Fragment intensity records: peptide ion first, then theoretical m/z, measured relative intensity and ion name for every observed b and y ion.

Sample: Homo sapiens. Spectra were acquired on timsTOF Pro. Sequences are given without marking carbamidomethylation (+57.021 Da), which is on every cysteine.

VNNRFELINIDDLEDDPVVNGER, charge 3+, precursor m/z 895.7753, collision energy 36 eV
361.183 45 y3+
385.711 100 y7++
475.226 38 y4+
484.263 71 b4+
550.796 54 b9++
574.294 25 y5+
607.338 70 b10++
621.802 59 y11++
664.852 83 b11++
673.363 35 y6+
679.315 7 y12++
722.365 64 b12++
760.374 52 b6+
770.416 61 y7+
778.907 95 b13++
793.371 68 y14++
843.428 47 b14++
873.458 43 b7+
885.442 51 y8+
958.455 58 b16++
986.542 41 b8+
1000.469 52 y9+
1056.516 15 b18++
1100.585 62 b9+
1129.512 19 y10+
1472.650 65 y13+

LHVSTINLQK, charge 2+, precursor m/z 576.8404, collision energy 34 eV
251.150 100 b2+
350.219 87 b3+
388.255 62 y3+
502.298 42 y4+
538.298 37 b5+
651.382 20 b6+
716.430 50 y6+
765.425 8 b7+
803.462 57 y7+
878.509 32 b8+
902.531 57 y8+

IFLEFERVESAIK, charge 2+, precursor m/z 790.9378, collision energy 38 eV
261.160 9 b2+
331.234 74 y3+
374.244 57 b3+
418.266 78 y4+
547.309 73 y5+
779.397 64 b6+
802.478 100 y7+
935.499 49 b7+
1078.589 71 y9+
1207.632 65 y10+
1320.716 66 y11+
1321.679 37 b11+
1434.763 46 b12+